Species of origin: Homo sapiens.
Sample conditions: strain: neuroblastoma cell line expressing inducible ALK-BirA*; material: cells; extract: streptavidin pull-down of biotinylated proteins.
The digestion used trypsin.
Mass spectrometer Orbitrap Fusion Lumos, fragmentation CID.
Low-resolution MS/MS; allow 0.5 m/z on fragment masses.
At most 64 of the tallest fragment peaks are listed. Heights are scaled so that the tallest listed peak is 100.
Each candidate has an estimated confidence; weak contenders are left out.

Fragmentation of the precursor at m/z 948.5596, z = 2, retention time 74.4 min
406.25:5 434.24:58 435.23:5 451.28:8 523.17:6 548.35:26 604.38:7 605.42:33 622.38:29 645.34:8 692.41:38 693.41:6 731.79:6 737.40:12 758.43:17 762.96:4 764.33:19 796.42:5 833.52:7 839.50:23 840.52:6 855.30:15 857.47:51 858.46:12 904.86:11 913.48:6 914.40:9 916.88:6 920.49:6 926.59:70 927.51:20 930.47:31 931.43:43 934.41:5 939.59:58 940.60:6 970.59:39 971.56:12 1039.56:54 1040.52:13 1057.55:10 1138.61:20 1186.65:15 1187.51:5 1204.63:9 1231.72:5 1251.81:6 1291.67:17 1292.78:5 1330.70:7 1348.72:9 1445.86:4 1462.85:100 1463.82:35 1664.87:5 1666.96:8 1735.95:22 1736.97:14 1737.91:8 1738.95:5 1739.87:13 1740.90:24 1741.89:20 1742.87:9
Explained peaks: 451.28 [y_1 +K[TMTpro]], 548.35 [y_2 +P], 605.42 [y_3 +G], 692.41 [y_4 +S], 926.59 [y_6 +SF], 1039.56 [y_7 +I], 1138.61 [y_8 +V], 1251.81 [y_9 +L], 1462.85 [y_11 +PN], 434.24 [b_1 +[TMTpro]-E], 645.34 [b_3 +PN], 758.43 [b_4 +L], 857.47 [b_5 +V], 970.59 [b_6 +I], 1057.55 [b_7 +S], 1204.63 [b_8 +F], 1291.67 [b_9 +S], 1348.72 [b_10 +G], 1186.65 [b_8-H2O], 1330.70 [b_10-H2O], 406.25 [a_1], 839.50 [y_5 or b_5-H2O], 939.59 [p-H2O(2+)], 435.23 [b_1 13C], 693.41 [y_4 13C], 858.46 [b_5 13C], 927.51 [y_6 13C], 971.56 [b_6 13C], 1040.52 [y_7 13C], 1187.51 [b_8-H2O 13C], 1292.78 [b_9 13C], 1463.82 [y_11 13C]
Proposed sequence: [TMTpro]-EPNLVISFSGPK[TMTpro] (confidence 99%)
Elemental formula: C75[13C]14H144N16[15N]4O24 | Monoisotopic mass: 1895.1013 Da | Precursor mass error: +1.7 ppm | Matched intensity: 68% | Taxon: Homo sapiens | Measured neutral mass: 1895.105 Da